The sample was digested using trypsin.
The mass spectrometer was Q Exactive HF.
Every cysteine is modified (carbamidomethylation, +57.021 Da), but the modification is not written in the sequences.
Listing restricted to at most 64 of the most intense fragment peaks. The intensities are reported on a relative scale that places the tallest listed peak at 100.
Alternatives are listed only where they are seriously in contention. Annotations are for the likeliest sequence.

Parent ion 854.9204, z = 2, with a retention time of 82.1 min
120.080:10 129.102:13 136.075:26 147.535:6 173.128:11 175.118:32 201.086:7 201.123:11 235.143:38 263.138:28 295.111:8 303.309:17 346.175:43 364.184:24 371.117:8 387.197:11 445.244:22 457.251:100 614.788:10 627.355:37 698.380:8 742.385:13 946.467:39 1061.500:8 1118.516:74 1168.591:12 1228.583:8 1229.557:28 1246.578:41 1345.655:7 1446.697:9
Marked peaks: 175.118 -> y1 | 457.251 -> y4 | 627.355 -> y6 | 742.385 -> y7 | 946.467 -> y9 | 1061.500 -> y10 | 1118.516 -> y11 | 1246.578 -> y12 | 1345.655 -> y13 | 1446.697 -> y14 | 263.138 -> b2 | 364.184 -> b3 | 1228.583 -> y12-H2O | 1229.557 -> y12-NH3 | 614.788 -> y12-H2O²⁺ | 346.175 -> b3-H2O | 445.244 -> b4-H2O | 235.143 -> a2 | 173.128 -> internal-TV-CO | 201.123 -> internal-TV | 120.080 -> immonium F | 136.075 -> immonium Y
Suggested sequence: VYTVQGDGFDGLPGQR (99%)
Theoretical neutral mass: 1707.8216 Da
Precursor mass error: +2.7 ppm
Matched intensity: 87%
Bond coverage: 10 of 15
Order taken from the database: V1-Y2, G8-F9, G11-L12, P13-Q15